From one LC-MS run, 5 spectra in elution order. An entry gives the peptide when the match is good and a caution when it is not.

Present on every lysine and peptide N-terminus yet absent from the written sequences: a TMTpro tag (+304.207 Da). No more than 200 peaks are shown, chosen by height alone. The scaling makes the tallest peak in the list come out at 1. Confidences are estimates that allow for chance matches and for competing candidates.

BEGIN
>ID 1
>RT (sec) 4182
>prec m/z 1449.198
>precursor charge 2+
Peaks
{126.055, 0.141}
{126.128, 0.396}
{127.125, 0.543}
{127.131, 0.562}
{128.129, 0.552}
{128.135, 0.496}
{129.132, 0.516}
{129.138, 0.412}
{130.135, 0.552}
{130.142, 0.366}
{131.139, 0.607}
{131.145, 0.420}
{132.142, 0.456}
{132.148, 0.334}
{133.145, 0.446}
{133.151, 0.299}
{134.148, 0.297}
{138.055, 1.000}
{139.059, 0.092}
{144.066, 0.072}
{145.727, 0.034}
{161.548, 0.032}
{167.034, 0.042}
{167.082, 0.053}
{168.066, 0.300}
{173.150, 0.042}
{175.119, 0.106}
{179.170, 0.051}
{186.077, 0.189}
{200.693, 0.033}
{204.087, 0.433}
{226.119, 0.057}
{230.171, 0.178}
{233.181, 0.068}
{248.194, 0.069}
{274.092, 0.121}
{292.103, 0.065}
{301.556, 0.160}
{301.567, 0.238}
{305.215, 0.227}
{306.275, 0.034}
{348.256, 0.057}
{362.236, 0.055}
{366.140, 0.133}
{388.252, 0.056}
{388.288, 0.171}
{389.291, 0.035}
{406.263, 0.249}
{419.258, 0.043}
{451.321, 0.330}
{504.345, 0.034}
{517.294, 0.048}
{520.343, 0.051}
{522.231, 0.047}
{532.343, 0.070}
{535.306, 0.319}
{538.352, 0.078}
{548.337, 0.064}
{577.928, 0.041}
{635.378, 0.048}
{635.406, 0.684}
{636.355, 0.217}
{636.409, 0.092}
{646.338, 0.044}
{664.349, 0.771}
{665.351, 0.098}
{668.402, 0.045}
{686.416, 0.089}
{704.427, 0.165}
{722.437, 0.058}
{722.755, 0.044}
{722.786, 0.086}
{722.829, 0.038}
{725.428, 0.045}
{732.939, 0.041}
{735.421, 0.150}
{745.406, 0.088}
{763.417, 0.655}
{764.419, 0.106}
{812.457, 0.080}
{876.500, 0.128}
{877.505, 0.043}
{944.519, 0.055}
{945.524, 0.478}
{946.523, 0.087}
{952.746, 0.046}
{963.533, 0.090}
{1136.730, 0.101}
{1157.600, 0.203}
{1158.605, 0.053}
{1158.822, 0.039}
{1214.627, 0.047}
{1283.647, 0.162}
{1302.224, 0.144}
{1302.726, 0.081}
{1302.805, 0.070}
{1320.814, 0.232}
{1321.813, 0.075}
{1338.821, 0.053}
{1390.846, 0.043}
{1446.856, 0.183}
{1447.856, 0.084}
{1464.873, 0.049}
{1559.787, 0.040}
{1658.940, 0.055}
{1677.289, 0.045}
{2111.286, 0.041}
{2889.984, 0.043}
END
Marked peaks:
451.32 → y1 +K
538.35 → y2 +S
635.41 → y3 +P
406.26 → b1 +T
535.31 → b2 +E
664.35 → b3 +E
763.42 → b4 +V
876.50 → b5 +L
520.34 → y2-H2O
704.43 → y4-H3PO4
1136.73 → y5-H3PO4
1320.81 → y7-H3PO4
517.29 → b2-H2O
646.34 → b3-H2O
745.41 → b4-H2O
945.52 → b6-H3PO4
1157.60 → b8-H3PO4
1214.63 → b9-H3PO4
636.36 → a3
735.42 → a4
305.22 → whole tag
126.13 → reporter
127.13 → reporter
127.13 → reporter
128.13 → reporter
128.14 → reporter
129.13 → reporter
129.14 → reporter
130.14 → reporter
130.14 → reporter
131.14 → reporter
131.15 → reporter
132.14 → reporter
132.15 → reporter
133.15 → reporter
133.15 → reporter
134.15 → reporter
636.41 → y3 13C
665.35 → b3 13C
764.42 → b4 13C
877.51 → b5 13C
946.52 → b6-H3PO4 13C
1158.61 → b8-H3PO4 13C
1321.81 → y7-H3PO4 13C
Likeliest peptide: TEEVLS[+79.9663]PDGS[+79.9663]PSKS[+79.9663]PSK (confidence 80%); else TEEVLS[+79.9663]PDGS[+79.9663]PS[+79.9663]KSPSK (confidence 15%)

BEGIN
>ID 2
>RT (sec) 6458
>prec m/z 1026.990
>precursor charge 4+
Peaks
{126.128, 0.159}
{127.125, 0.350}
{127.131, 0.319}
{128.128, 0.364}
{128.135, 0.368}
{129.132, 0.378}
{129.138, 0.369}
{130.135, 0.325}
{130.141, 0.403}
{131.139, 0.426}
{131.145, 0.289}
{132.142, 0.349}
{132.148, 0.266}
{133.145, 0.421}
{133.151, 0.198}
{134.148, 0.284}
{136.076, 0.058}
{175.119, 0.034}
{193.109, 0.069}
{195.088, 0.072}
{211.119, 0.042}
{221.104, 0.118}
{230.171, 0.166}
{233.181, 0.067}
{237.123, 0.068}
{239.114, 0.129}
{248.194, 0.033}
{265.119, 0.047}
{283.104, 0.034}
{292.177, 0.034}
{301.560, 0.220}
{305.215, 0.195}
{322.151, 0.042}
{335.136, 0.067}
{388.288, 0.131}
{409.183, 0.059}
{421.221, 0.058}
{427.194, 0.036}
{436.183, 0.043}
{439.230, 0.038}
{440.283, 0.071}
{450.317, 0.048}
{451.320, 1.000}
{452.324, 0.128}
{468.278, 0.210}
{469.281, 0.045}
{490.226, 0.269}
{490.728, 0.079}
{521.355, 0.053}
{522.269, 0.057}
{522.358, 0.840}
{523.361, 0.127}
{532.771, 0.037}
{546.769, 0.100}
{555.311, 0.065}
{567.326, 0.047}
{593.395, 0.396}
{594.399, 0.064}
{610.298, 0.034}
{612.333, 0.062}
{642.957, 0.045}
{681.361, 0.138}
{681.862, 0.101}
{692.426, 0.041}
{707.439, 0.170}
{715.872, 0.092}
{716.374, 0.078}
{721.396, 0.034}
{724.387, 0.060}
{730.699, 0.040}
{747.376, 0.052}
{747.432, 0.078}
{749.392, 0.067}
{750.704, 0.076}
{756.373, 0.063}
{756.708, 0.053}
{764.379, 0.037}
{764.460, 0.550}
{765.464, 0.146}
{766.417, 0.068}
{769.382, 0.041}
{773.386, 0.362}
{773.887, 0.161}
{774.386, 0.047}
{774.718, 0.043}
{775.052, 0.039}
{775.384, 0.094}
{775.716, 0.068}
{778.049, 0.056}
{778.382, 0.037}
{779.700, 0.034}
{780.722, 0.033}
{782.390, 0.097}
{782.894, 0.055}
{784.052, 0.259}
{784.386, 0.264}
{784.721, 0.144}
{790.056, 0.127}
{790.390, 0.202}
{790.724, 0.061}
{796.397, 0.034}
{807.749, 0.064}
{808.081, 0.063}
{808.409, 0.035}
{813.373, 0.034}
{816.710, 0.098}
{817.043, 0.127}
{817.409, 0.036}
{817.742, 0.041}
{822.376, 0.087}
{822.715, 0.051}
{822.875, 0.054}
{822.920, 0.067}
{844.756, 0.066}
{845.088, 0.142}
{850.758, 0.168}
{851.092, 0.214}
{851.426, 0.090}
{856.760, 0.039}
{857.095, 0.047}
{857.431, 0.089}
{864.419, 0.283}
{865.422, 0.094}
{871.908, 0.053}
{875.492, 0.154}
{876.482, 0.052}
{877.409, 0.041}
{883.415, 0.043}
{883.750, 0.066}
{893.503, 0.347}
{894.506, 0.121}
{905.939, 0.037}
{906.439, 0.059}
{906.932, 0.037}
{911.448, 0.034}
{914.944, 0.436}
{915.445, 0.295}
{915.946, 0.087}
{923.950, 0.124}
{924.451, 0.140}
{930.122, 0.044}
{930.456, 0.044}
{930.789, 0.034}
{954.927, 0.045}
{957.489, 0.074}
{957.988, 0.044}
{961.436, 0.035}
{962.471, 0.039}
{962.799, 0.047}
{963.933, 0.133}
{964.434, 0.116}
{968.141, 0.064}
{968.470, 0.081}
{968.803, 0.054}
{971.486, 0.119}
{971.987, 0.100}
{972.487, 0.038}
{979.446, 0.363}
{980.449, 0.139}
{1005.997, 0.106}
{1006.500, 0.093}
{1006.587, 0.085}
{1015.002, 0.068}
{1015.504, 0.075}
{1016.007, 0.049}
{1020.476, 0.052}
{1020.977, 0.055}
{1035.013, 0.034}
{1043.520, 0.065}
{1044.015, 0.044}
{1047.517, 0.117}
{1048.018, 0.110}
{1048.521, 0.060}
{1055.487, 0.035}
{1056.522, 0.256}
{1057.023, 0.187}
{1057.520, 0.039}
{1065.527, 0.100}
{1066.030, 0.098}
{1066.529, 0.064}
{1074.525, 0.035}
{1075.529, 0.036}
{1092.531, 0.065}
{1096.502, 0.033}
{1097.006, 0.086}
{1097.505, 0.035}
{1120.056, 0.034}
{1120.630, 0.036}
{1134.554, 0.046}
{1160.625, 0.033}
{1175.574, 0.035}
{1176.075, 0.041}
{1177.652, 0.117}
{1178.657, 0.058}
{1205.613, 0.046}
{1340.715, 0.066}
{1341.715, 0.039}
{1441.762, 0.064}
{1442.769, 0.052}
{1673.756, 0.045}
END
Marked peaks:
451.32 → y1 +K
522.36 → y2 +A
593.40 → y3 +A
707.44 → y4 +N
764.46 → y5 +G
893.50 → y6 +E
1006.59 → y7 +I
1120.63 → y8 +N
1177.65 → y9 +G
1340.72 → y10 +Y
1441.76 → y11 +T
468.28 → b1 +Y
555.31 → b2 +S
612.33 → b3 +G
749.39 → b4 +H
864.42 → b5 +D
979.45 → b6 +D
490.23 → b6++
1092.53 → b7 +L
546.77 → b7++
1205.61 → b8 +I
681.36 → b9++ +R
822.38 → b11++ +S[+79.9663]D
871.91 → b12++ +V
747.43 → y5-NH3
875.49 → y6-H2O
876.48 → y6-NH3
1160.63 → y9-NH3
961.44 → b6-H2O
1074.53 → b7-H2O
715.87 → b10-H3PO4++
773.39 → b11-H3PO4++
813.37 → b11-H2O++
822.92 → b12-H3PO4++
963.93 → b14-H3PO4++
1020.48 → b15-H3PO4++
440.28 → a1
721.40 → a4
195.09 → internal-GH
211.12 → internal-TH-CO
221.10 → internal-TH-H2O
237.12 → internal-TY-CO
239.11 → internal-TH
265.12 → internal-TY
335.14 → internal-YGN
427.19 → internal-STHT
436.18 → internal-TYGN
439.23 → internal-ISTH
136.08 → imm. Y
305.22 → whole tag
126.13 → reporter
127.13 → reporter
127.13 → reporter
128.13 → reporter
128.14 → reporter
129.13 → reporter
129.14 → reporter
130.14 → reporter
130.14 → reporter
131.14 → reporter
131.15 → reporter
132.14 → reporter
132.15 → reporter
133.15 → reporter
133.15 → reporter
134.15 → reporter
452.32 → y1 13C
469.28 → b1 13C
490.73 → b6++ 13C
523.36 → y2 13C
594.40 → y3 13C
681.86 → b9++ 13C
716.37 → b10-H3PO4++ 13C
765.46 → y5 13C
773.89 → b11-H3PO4++ 13C
774.39 → b11-H3PO4++ 13C2
822.88 → b11++ 13C
865.42 → b5 13C
894.51 → y6 13C
964.43 → b14-H3PO4++ 13C
980.45 → b6 13C
1020.98 → b15-H3PO4++ 13C
1075.53 → b7-H2O 13C
1178.66 → y9 13C
1341.72 → y10 13C
1442.77 → y11 13C
Likeliest peptide: YSGHDDLIRS[+79.9663]DVS[+79.9663]DISTHTVTYGNIEGNAAK via the M+1 peak (confidence 70%); else YSGHDDLIRS[+79.9663]DVSDIS[+79.9663]THTVTYGNIEGNAAK via the M+1 peak (confidence 15%); else YSGHDDLIRS[+79.9663]DVSDIST[+79.9663]HTVTYGNIEGNAAK via the M+1 peak (confidence 10%); else YSGHDDLIRS[+79.9663]DVSDISTHT[+79.9663]VTYGNIEGNAAK via the M+1 peak (confidence 5%)

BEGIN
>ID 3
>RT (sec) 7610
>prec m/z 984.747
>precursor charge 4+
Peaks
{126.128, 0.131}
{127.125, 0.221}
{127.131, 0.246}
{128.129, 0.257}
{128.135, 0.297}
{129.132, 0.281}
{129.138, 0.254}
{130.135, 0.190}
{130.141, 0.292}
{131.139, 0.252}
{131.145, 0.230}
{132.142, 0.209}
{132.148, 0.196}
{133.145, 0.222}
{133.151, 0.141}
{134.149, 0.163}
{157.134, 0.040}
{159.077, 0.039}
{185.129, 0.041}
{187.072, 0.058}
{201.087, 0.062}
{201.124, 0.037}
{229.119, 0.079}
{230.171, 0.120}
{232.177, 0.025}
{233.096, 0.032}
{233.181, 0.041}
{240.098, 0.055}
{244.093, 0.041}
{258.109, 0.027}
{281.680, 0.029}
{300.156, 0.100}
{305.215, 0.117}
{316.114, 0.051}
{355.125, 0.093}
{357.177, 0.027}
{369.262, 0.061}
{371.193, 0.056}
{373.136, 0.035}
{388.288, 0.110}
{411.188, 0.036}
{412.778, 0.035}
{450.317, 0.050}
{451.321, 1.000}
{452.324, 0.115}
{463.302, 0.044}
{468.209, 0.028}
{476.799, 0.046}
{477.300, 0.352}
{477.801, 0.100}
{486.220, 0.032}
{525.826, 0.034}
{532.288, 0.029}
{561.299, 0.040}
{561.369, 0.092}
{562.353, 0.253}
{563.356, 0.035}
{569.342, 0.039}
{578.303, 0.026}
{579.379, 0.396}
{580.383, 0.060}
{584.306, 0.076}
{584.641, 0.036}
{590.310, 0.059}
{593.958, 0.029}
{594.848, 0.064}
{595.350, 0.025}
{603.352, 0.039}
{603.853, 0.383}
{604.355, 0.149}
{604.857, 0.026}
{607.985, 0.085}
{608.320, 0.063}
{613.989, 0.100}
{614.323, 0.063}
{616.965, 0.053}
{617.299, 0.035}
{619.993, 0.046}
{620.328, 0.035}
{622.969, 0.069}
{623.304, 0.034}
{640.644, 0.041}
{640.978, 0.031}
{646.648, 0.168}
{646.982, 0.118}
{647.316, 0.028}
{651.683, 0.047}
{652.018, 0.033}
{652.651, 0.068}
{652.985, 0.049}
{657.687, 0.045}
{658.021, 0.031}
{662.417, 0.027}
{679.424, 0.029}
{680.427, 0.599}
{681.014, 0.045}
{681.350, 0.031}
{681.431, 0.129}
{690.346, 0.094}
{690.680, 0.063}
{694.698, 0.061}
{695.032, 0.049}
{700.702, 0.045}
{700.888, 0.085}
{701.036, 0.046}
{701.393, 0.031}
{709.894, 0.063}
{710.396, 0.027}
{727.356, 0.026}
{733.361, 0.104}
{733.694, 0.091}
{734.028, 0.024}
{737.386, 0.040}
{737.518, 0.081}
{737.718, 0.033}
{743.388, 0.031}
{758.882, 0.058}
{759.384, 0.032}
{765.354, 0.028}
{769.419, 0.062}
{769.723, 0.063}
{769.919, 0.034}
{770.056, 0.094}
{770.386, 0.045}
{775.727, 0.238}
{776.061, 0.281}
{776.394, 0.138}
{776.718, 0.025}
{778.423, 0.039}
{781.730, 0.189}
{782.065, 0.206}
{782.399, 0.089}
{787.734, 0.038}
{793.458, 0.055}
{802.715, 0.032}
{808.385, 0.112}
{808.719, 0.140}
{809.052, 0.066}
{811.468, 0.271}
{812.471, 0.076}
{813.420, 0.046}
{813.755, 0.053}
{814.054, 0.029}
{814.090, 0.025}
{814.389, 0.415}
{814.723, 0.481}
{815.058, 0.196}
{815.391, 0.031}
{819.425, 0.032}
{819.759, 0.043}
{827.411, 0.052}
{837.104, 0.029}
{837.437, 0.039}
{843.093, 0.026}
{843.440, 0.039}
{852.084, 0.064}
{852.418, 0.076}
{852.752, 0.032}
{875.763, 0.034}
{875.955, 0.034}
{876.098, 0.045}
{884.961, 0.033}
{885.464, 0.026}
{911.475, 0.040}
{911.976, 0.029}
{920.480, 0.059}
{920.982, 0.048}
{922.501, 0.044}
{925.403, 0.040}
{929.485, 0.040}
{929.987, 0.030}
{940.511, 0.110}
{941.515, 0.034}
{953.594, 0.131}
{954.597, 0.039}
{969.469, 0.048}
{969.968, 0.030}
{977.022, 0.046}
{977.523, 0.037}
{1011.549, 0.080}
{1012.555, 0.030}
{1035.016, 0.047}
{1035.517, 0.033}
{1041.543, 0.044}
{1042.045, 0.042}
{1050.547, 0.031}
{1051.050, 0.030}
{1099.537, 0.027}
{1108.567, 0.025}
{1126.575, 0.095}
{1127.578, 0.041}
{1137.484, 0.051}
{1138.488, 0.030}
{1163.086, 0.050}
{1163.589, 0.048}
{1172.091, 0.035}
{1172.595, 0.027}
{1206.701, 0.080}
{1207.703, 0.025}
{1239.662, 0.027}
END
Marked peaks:
451.32 → y1 +K
579.38 → y2 +Q
680.43 → y3 +T
811.47 → y4 +M
940.51 → y5 +E
1011.55 → y6 +A
1126.58 → y7 +D
1239.66 → y8 +L
737.52 → b1 +K
369.26 → b1++
412.78 → b2++ +S
953.59 → b3 +E
477.30 → b3++
525.83 → b4++ +P
569.34 → b5++ +S
758.88 → b8++ +S[+79.9663]PD
827.41 → b9++ +H
652.65 → b13+++
1035.02 → b14++ +I
690.35 → b14+++
1099.54 → b15++ +E
733.36 → b15+++
814.39 → b17+++ +QD
852.08 → b18+++ +L
875.76 → b19+++ +A
561.37 → y2-H2O
562.35 → y2-NH3
281.68 → y2-NH3++
662.42 → y3-H2O
793.46 → y4-H2O
922.50 → y5-H2O
1108.57 → y7-H2O
1206.70 → b6-H3PO4
603.85 → b6-H3PO4++
709.89 → b8-H3PO4++
778.42 → b9-H3PO4++
929.49 → b13-H3PO4++
969.47 → b13-H2O++
1050.55 → b15-H3PO4++
1172.09 → b17-H3PO4++
157.13 → internal-AI-CO
159.08 → internal-SA
185.13 → internal-AI
187.07 → internal-DA
201.09 → internal-AE
201.12 → internal-DL-CO
229.12 → internal-DL
233.10 → internal-MT
240.10 → internal-EQ-H2O
244.09 → internal-QD
258.11 → internal-EQ
300.16 → internal-DLA
316.11 → internal-DAE
355.13 → internal-EQD-H2O
357.18 → internal-QDL
371.19 → internal-IEQ
373.14 → internal-EQD
486.22 → internal-IEQD
305.22 → whole tag
126.13 → reporter
127.13 → reporter
127.13 → reporter
128.13 → reporter
128.14 → reporter
129.13 → reporter
129.14 → reporter
130.14 → reporter
130.14 → reporter
131.14 → reporter
131.15 → reporter
132.14 → reporter
132.15 → reporter
133.15 → reporter
133.15 → reporter
134.15 → reporter
452.32 → y1 13C
477.80 → b3++ 13C
563.36 → y2-NH3 13C
580.38 → y2 13C
604.36 → b6-H3PO4++ 13C
604.86 → b6-H3PO4++ 13C2
652.99 → b13+++ 13C
681.43 → y3 13C
690.68 → b14+++ 13C
710.40 → b8-H3PO4++ 13C
733.69 → b15+++ 13C
734.03 → b15+++ 13C2
759.38 → b8++ 13C
812.47 → y4 13C
814.72 → b17+++ 13C
815.06 → b17+++ 13C2
815.39 → b17+++ 13C3
852.42 → b18+++ 13C
852.75 → b18+++ 13C2
876.10 → b19+++ 13C
929.99 → b13-H3PO4++ 13C
941.52 → y5 13C
954.60 → b3 13C
969.97 → b13-H2O++ 13C
1012.56 → y6 13C
1035.52 → b14++ 13C
1051.05 → b15-H3PO4++ 13C
1127.58 → y7 13C
1172.60 → b17-H3PO4++ 13C
1207.70 → b6-H3PO4 13C
Likeliest peptide: KSEPSS[+79.9663]PDHGSSAIEQDLAALDAEMTQK via the M+1 peak (confidence 95%)
Mods: phosphorylation on S6
Chemical formula: C145[13C]21H272N37[15N]6O61PS

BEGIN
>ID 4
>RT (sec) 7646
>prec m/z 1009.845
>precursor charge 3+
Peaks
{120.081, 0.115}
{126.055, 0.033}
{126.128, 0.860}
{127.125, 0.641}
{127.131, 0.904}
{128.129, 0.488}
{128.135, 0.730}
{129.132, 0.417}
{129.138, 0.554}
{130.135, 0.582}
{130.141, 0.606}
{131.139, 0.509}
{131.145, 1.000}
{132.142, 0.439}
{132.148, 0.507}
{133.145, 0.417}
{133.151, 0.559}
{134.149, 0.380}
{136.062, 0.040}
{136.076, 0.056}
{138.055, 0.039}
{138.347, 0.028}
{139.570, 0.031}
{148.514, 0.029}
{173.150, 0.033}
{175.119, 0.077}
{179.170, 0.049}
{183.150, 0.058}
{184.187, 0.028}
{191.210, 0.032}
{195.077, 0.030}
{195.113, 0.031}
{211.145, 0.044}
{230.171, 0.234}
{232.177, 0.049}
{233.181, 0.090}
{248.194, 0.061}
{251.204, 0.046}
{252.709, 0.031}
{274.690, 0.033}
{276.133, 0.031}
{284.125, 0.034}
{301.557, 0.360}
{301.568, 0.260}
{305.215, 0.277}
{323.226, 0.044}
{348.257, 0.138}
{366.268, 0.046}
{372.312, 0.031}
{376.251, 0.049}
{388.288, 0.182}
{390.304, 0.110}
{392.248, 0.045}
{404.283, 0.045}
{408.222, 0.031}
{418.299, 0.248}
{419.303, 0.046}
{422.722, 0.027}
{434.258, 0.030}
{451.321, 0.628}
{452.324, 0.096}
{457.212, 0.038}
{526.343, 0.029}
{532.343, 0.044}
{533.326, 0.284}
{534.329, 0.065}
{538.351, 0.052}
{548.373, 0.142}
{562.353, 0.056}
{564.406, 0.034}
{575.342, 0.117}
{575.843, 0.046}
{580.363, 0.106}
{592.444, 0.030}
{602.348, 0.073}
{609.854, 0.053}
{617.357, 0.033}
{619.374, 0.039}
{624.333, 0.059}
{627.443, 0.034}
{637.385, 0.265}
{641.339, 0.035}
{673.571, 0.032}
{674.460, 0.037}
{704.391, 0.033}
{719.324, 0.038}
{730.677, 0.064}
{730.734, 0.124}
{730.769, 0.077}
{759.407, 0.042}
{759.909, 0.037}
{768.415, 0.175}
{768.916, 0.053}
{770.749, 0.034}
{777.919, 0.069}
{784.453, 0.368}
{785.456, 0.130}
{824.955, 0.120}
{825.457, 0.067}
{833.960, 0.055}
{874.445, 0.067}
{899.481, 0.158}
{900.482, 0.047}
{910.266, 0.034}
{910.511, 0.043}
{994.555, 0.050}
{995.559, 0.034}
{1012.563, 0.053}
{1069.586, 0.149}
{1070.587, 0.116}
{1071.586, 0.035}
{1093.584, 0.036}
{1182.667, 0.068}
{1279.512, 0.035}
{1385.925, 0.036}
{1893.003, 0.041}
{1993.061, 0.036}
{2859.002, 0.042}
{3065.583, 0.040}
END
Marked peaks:
451.32 → y1 +K
580.36 → y2 +E
637.39 → y3 +G
784.45 → y4 +F
899.48 → y5 +D
1012.56 → y6 +L
1069.59 → y7 +G
1182.67 → y8 +L
418.30 → b1 +I
533.33 → b2 +D
624.33 → b5++ +S[+79.9663]KD
562.35 → y2-H2O
619.37 → y3-H2O
994.56 → y6-H2O
704.39 → y10-NH3++
602.35 → b3-H3PO4
575.34 → b5-H3PO4++
390.30 → a1
120.08 → imm. F
305.22 → whole tag
126.13 → reporter
127.13 → reporter
127.13 → reporter
128.13 → reporter
128.14 → reporter
129.13 → reporter
129.14 → reporter
130.14 → reporter
130.14 → reporter
131.14 → reporter
131.15 → reporter
132.14 → reporter
132.15 → reporter
133.15 → reporter
133.15 → reporter
134.15 → reporter
419.30 → b1 13C
452.32 → y1 13C
534.33 → b2 13C
575.84 → b5-H3PO4++ 13C
785.46 → y4 13C
900.48 → y5 13C
995.56 → y6-H2O 13C
1070.59 → y7 13C
1071.59 → y7 13C2
Likeliest peptide: IDS[+79.9663]KDS[+79.9663]TSELLGLDFGEK via the M+1 peak (confidence 40%); else IDS[+79.9663]KDSTS[+79.9663]ELLGLDFGEK via the M+1 peak (confidence 35%); else IDS[+79.9663]KDST[+79.9663]SELLGLDFGEK via the M+1 peak (confidence 25%)

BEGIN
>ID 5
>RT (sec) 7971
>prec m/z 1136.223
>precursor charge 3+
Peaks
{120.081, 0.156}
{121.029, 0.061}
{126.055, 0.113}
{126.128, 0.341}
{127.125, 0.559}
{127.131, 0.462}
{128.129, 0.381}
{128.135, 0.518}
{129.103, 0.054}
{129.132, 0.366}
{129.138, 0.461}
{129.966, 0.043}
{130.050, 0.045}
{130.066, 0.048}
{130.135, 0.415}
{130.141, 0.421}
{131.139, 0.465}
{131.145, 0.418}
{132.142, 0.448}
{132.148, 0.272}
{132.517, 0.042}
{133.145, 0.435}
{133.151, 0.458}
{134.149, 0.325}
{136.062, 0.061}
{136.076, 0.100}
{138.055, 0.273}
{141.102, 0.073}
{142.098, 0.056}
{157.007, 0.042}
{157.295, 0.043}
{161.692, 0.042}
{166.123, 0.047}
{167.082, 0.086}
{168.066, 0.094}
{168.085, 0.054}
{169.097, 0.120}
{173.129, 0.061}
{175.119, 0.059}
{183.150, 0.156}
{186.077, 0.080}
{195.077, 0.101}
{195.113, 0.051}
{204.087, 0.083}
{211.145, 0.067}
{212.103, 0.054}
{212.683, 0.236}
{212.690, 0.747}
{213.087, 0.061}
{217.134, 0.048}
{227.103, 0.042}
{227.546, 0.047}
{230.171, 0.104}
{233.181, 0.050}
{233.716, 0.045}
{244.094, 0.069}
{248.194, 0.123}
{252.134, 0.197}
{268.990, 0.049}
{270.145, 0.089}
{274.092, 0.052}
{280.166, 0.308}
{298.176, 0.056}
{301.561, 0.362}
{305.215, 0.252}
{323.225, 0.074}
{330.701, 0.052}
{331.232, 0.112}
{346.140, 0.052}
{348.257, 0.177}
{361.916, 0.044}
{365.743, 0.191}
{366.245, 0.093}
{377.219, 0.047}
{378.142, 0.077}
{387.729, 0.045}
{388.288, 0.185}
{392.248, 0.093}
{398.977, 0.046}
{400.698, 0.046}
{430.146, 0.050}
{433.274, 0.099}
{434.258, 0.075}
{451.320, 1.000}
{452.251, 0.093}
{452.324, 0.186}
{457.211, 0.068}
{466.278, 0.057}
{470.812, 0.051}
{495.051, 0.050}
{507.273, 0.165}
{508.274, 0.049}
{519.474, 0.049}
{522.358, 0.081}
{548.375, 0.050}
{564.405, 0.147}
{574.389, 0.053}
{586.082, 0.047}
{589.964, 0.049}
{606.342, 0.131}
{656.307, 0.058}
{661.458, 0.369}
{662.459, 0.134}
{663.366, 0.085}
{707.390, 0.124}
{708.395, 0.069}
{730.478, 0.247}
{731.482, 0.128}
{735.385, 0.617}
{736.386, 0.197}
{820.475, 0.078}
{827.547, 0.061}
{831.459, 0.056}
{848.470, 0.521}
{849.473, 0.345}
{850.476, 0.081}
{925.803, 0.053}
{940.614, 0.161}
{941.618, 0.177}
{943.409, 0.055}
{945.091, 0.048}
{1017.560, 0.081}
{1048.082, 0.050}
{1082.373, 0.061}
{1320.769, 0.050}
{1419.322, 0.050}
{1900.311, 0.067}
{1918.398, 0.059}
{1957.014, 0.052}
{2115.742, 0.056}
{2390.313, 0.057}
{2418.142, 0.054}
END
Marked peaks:
451.32 → y1 +K
564.41 → y2 +L
661.46 → y3 +P
331.23 → y3++
392.25 → b1 +S
507.27 → b2 +D
606.34 → b3 +V
735.39 → b4 +E
848.47 → b5 +I
730.48 → y4-H3PO4
365.74 → y4-H3PO4++
940.61 → y6-H3PO4
470.81 → y6-H3PO4++
707.39 → a4
820.48 → a5
252.13 → internal-PAT-H2O
270.15 → internal-PAT
378.14 → internal-PLS[+79.9663]
120.08 → imm. F
305.22 → whole tag
126.13 → reporter
127.13 → reporter
127.13 → reporter
128.13 → reporter
128.14 → reporter
129.13 → reporter
129.14 → reporter
130.14 → reporter
130.14 → reporter
131.14 → reporter
131.15 → reporter
132.14 → reporter
132.15 → reporter
133.15 → reporter
133.15 → reporter
134.15 → reporter
366.25 → y4-H3PO4++ 13C
452.32 → y1 13C
508.27 → b2 13C
662.46 → y3 13C
708.40 → a4 13C
731.48 → y4-H3PO4 13C
736.39 → b4 13C
849.47 → b5 13C
850.48 → b5 13C2
941.62 → y6-H3PO4 13C
Likeliest peptide: SDVEIPATVTAFSFEDDS[+79.9663]APLS[+79.9663]PLK via the M+2 peak (confidence 40%); else SDVEIPAT[+79.9663]VTAFSFEDDSAPLS[+79.9663]PLK via the M+2 peak (confidence 20%); else SDVEIPATVTAFS[+79.9663]FEDDSAPLS[+79.9663]PLK via the M+2 peak (confidence 15%); else SDVEIPATVT[+79.9663]AFSFEDDSAPLS[+79.9663]PLK via the M+2 peak (confidence 10%)

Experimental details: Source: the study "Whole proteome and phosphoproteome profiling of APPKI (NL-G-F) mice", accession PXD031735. The sample derives from Mus musculus. Experimental condition: material: brain. The peptides come from proteins digested with trypsin. Instrument: Q Exactive HF; fragmentation: HCD.